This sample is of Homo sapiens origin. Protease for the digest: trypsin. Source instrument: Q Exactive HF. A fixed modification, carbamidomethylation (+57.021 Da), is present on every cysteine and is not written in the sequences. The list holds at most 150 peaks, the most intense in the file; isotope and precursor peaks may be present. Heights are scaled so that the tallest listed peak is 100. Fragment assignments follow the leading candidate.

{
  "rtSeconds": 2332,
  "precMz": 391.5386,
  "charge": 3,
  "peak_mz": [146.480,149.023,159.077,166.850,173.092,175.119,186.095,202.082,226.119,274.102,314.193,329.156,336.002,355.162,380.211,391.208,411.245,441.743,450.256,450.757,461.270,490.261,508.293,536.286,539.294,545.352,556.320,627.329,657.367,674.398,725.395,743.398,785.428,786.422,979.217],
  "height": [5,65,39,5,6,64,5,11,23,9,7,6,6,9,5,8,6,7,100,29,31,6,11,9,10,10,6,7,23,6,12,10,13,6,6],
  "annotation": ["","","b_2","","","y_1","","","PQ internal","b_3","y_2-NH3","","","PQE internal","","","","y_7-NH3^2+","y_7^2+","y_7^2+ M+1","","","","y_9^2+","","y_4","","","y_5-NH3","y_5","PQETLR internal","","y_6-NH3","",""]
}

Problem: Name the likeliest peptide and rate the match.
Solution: TGDPQETLRR
Match probability: 0.99
Competing matches: -